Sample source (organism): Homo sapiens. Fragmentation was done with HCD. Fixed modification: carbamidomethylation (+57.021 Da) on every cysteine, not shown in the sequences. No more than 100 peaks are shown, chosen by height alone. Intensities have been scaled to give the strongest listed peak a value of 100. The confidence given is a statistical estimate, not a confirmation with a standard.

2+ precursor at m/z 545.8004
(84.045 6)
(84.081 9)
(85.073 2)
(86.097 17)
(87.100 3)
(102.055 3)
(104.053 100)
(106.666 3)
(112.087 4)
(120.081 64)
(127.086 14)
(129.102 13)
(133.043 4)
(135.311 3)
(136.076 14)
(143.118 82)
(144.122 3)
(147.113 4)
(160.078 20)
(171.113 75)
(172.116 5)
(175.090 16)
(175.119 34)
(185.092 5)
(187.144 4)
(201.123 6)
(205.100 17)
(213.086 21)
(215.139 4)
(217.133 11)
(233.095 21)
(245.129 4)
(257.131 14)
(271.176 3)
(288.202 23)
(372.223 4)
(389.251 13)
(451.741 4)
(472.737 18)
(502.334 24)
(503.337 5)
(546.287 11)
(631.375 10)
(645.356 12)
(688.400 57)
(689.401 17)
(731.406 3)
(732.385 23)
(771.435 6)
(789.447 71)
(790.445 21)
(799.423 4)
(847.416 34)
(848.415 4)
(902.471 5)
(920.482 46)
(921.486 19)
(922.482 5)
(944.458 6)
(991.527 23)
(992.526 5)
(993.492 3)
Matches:
1. VAMTGEITLR (0.99)
PTMs: none | Elemental formula: C46H83N13O15S | Share of listed intensity explained: 68% | From protein: Lon protease homolog 2, peroxisomal (LONP2, Q86WA8) | Residues: 765-774 | Organism: Homo sapiens | Measured neutral mass: 1089.586 Da
Annotation: 84.045 immonium E-H2O; 86.097 immonium L/I; 87.100 immonium L/I isotope; 102.055 immonium E; 104.053 immonium M; 112.087 immonium R-NH3; 143.118 a2; 144.122 a2 isotope; 171.113 b2; 172.116 b2 isotope; 175.119 y1; 187.144 internal IT-CO; 205.100 internal MT-CO; 215.139 internal IT; 233.095 internal MT; 271.176 y2-NH3; 288.202 y2; 372.223 y3-NH3; 389.251 y3; 451.741 y8-H2O 2+; 502.334 y4; 503.337 y4 isotope; 631.375 y5; 688.400 y6; 689.401 y6 isotope; 771.435 y7-H2O; 789.447 y7; 790.445 y7 isotope; 902.471 y8-H2O; 920.482 y8; 921.486 y8 isotope; 922.482 y8 2nd isotope; 991.527 y9; 992.526 y9 isotope
Likely interfering peptide: FPDSVEELR, charge 2, m/z 546.27; its peaks: 245.129 b2; 546.287 y4; 645.356 y5; 732.385 y6; 847.416 y7